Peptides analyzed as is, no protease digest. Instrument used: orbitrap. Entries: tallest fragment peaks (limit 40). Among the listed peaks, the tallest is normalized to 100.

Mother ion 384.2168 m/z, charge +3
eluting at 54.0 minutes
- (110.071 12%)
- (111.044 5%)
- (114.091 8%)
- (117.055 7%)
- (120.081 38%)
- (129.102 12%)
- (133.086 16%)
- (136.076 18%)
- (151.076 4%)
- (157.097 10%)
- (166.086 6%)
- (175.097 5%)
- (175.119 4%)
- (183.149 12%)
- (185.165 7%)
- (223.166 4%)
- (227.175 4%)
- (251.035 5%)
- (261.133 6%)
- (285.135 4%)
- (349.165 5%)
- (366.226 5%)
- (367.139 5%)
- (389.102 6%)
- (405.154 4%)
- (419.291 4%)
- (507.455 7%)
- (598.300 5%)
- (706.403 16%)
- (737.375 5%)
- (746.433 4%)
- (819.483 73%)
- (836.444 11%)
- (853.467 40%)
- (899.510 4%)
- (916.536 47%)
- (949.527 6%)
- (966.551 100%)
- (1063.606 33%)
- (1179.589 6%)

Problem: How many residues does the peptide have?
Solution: 9 residues.

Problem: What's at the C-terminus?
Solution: Phenylalanine (F)

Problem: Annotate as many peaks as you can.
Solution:
y1 +F 166.086
y4 +FER 598.300
y6 +VR 853.467
y7 +L 966.551
y8 +P 1063.606
y5-NH3 737.375
y6-NH3 836.444
y7-NH3 949.527
a2 157.097
immonium F 120.081

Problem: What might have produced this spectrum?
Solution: SPLVRFERF
Match probability: 99%
Next best: none found

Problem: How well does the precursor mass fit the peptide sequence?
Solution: The calculated m/z comes out at 384.2171, for an error of -0.8 ppm.